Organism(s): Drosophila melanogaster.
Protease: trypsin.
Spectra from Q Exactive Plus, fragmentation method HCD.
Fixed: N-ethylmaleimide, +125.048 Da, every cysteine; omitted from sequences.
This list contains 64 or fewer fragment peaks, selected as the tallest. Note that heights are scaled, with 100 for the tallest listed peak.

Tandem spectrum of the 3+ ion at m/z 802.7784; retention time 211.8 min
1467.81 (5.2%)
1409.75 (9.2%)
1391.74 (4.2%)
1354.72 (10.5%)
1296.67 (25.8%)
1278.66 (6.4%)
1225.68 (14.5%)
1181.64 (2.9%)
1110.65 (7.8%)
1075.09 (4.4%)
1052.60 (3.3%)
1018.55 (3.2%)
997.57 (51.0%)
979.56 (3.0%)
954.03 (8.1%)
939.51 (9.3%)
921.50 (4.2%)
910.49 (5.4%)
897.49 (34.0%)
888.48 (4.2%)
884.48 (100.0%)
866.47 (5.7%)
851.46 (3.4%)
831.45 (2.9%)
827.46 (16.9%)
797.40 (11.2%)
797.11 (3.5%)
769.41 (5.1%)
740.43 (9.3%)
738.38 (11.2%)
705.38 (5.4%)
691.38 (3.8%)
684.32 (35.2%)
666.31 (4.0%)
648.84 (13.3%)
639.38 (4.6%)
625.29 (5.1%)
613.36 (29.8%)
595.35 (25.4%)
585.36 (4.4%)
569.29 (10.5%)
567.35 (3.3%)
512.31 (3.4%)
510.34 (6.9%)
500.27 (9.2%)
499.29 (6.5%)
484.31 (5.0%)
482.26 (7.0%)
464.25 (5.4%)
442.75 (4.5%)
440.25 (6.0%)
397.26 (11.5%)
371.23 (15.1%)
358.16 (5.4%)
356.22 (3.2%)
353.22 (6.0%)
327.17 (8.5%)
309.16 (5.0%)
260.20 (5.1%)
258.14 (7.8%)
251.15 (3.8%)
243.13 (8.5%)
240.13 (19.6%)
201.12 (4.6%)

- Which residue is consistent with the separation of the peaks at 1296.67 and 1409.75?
  The step is 113.08; leucine or isoleucine (L/I) has residue mass 113.08 and matches it.

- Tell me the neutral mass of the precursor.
  From (m/z − 1.00728) × 3 we get 2405.313 Da.

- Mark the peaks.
  y2 +LK 260.20; y3 +H 397.26; y4 +L 510.34; y5 +E 639.38; y6 +T 740.43; y7 +S 827.46; y8 +G 884.48; y8++ 442.75; y9 +L 997.57; y9++ 499.29; y10 +I 1110.65; y11 +D 1225.68; y12 +E 1354.72; y13 +L 1467.81; y16++ +PTQ 897.49; y17++ +I 954.03; y18++ +E 1018.55; y19++ +I 1075.09; b2 +EK 258.14; b3 +I 371.23; b4 +E 500.27; b5 +I 613.36; b8 +PTQ 939.51; b9 +L 1052.60; b10 +E 1181.64; b11 +D 1296.67; b11++ 648.84; b12 +I 1409.75; b12++ 705.38; y8-H2O 866.47; y9-H2O 979.56; y16-H2O++ 888.48; b2-H2O 240.13; b3-H2O 353.22; b4-H2O 482.26; b5-H2O 595.35; b8-H2O 921.50; b11-H2O 1278.66; b12-H2O 1391.74; a5 585.36; parent-NH3+++ 797.11; internal IE 243.13; internal LH 251.15; internal PTQ-H2O 309.16; internal PTQ 327.17; internal IEI 356.22; internal LED 358.16; internal IPTQ 440.25; internal KIEI 484.31; internal PTQLE 569.29; internal PTQLED 684.32

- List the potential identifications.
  {"EKIEIPTQLEDILGSTELHLK": "99%"}